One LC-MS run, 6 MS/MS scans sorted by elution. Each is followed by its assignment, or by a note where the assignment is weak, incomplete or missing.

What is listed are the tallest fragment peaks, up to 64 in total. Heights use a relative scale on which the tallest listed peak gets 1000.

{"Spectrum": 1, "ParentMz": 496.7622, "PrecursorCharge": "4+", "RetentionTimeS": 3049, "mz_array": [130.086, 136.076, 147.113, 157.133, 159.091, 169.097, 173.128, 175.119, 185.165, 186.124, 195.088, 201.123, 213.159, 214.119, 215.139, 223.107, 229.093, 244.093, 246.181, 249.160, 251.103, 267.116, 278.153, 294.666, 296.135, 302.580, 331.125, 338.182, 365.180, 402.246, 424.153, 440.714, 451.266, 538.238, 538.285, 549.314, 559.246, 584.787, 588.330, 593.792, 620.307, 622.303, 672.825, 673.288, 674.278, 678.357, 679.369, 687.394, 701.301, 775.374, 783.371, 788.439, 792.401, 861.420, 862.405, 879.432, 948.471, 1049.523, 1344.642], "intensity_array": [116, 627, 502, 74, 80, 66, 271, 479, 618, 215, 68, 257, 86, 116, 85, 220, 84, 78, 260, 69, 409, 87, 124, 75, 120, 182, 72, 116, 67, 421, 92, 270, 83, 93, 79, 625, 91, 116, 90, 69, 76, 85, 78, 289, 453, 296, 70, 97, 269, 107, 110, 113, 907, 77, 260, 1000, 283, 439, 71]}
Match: VIVNNVTGHTC(+57.02)TVHIYR selected as M+1 (confidence 0.99)
Bonds covered: 12 of 16; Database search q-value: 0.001
Fragment matches:
136.08 → imm. Y
185.17 → a2
175.12 → y1
1049.52 → y8
948.47 → y7
296.14 → int TGH
338.18 → y2
584.79 → y9-H2O++
788.44 → y6
687.39 → y5
588.33 → y4
213.16 → b2
622.30 → y10++
451.27 → y3
672.83 → y11++
294.67 → y4++
1344.64 → y11
593.79 → y9++

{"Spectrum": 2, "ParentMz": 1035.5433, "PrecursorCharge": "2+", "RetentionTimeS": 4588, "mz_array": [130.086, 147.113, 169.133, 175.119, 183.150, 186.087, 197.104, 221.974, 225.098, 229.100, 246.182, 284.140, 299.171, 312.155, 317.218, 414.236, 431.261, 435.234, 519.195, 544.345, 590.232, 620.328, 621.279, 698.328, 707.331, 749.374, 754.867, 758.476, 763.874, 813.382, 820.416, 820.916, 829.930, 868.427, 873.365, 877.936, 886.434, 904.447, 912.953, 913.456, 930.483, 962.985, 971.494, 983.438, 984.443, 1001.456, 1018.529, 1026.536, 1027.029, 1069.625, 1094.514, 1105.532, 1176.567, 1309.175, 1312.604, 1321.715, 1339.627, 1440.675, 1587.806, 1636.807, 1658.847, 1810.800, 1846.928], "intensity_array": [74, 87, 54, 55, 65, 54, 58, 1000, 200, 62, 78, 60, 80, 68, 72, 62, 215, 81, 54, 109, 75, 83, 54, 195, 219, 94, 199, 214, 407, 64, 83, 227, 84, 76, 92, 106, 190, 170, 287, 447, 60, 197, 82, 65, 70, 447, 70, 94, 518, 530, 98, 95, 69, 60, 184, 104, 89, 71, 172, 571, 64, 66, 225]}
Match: none found

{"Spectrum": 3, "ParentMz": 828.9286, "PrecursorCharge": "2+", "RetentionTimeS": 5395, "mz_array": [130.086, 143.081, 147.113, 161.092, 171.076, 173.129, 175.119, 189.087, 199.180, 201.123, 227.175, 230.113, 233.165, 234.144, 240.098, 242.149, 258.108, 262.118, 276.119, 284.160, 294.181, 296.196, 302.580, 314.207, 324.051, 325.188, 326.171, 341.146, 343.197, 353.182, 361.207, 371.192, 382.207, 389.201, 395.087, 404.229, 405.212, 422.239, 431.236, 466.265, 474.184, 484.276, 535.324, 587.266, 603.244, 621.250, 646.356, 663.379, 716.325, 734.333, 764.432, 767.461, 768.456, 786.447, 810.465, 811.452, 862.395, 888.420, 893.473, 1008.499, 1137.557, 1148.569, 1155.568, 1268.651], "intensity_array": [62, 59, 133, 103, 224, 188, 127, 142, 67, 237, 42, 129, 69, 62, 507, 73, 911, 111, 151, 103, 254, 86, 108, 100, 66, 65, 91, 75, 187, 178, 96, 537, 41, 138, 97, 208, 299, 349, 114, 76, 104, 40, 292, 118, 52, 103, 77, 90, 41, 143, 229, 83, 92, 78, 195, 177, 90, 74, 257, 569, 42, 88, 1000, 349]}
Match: STSLLFDETQIQFK (confidence 0.99)
Precursor mass error: +1.2 ppm; Bonds covered: 12 of 13; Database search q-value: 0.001
Fragment matches:
1155.57 → y9
258.11 → b3-H2O
1008.50 → y8
371.19 → b4-H2O
1268.65 → y10
422.24 → y3
405.21 → y3-NH3
535.32 → y4
893.47 → y7
294.18 → y2
201.12 → int SL
764.43 → y6
171.08 → b2-H2O
404.23 → y3-H2O
173.13 → int SL-CO
343.20 → int TQI
276.12 → b3
189.09 → b2
389.20 → b4
147.11 → y1
230.11 → int TQ
474.18 → int DETQ
161.09 → a2
314.21 → int SLL
361.21 → a4
663.38 → y5
296.20 → int SLL-H2O
646.36 → y5-NH3
242.15 → int QI
199.18 → int LL-CO
325.19 → int TQI-H2O
130.09 → y1-NH3
227.18 → int LL
1137.56 → y9-H2O
484.28 → b5-H2O

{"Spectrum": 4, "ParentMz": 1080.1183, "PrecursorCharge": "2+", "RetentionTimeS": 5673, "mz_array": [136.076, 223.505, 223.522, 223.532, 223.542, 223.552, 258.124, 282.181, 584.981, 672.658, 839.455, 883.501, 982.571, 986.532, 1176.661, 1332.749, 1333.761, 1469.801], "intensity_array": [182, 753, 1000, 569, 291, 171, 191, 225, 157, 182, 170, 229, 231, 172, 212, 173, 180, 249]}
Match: VSLLLYHGVPVYQSLQTLK selected as M+1 (confidence 0.60)
Fragment matches:
1469.80 → b13
982.57 → b9
883.50 → b8
282.18 → b3-H2O
1176.66 → y10
136.08 → imm. Y
1333.76 → y12 M+1
1332.75 → y12

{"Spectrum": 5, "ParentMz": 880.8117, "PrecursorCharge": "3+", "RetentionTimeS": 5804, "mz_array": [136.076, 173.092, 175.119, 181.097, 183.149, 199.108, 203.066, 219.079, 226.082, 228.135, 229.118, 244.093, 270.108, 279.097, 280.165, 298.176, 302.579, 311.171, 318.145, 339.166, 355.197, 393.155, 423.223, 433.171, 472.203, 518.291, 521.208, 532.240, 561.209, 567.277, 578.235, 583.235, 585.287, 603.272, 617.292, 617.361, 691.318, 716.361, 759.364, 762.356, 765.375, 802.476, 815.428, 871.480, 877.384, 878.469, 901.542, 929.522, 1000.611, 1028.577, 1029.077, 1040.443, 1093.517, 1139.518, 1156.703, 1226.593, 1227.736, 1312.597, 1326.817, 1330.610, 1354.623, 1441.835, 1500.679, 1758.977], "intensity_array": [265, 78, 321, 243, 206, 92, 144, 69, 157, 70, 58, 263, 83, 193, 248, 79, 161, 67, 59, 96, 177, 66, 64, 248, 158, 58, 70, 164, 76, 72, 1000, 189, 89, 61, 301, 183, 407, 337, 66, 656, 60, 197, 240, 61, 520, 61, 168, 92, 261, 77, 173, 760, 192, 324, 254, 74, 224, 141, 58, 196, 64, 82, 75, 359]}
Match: ATDSPLPTVPGYDVAGVVVK(+57.02)VGSQVK (confidence 0.90)
Precursor mass error: -1.4 ppm; Bonds covered: 14 of 25; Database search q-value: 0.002
Fragment matches:
1758.98 → y17
136.08 → imm. Y
1000.61 → y9
1156.70 → y11
280.17 → int SPL-H2O
433.17 → int PGYD
1227.74 → y12
802.48 → y7
617.36 → y6
355.20 → int TVPG
1029.08 → y20++ M+1
901.54 → y8
532.24 → int PGYDV
472.20 → b5
929.52 → y18++
585.29 → b6
270.11 → b3-H2O
1441.84 → y14
298.18 → int SPL
173.09 → b2
1028.58 → y20++
567.28 → b6-H2O
228.14 → int VAG
871.48 → y17-NH3++
603.27 → int PGYDVA
765.38 → b8-H2O
318.15 → int PGY
518.29 → y5
1326.82 → y13

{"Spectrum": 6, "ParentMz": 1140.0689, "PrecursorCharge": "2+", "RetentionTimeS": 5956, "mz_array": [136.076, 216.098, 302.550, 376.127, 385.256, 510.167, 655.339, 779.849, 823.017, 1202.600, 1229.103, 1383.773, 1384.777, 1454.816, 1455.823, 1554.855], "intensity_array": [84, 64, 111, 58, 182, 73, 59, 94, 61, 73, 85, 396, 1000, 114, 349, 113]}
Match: SQC(+57.02)AYDVAPGGLLASVYHLTR selected as M+1 (confidence 0.60)
Fragment matches:
1384.78 → y13 M+1
1383.77 → y13
1455.82 → y14 M+1
1454.82 → y14
136.08 → imm. Y
510.17 → int C(+57.02)AYD
216.10 → b2
376.13 → b3

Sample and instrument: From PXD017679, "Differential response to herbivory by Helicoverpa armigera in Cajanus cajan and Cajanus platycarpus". The material is from Cajanus cajan. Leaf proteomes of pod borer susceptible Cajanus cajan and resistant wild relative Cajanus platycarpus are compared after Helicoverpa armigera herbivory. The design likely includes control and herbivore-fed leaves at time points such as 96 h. Leaf protein extraction, FASP digestion with trypsin, C18 stage-tip cleanup, LC-MS/MS on Q Exactive HF. Sample conditions: material: leaf. Peptides were produced with trypsin as the protease. Which instrument? Q Exactive HF.